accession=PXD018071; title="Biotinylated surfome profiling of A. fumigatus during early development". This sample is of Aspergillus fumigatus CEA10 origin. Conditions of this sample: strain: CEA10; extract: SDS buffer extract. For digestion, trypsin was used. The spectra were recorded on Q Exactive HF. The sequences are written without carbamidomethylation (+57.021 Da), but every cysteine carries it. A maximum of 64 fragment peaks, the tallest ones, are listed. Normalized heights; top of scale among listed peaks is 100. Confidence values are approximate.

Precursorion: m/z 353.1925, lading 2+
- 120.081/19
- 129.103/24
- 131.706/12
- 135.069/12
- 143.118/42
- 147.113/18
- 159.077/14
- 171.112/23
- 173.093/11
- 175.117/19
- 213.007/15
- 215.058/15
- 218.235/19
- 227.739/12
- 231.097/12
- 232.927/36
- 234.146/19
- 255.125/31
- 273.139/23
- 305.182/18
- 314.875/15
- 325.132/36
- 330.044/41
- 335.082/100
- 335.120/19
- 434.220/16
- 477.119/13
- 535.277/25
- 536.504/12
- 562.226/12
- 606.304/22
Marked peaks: {"y1-H2O": 129.103, "a2": 143.118, "y1": 147.113, "b2": 171.112, "y2": 234.146, "y3": 305.182, "y4": 434.220, "y5": 535.277, "y6": 606.304}
Match: VATEASK (0.99)
Modified residues: none
Share of listed intensity explained: 30%
Protein match: Histone H2B (htb1, Q4WWC5)
Protein positions: 87-93
Measured neutral mass: 704.370 Da
Order not fixed by the main ion series: none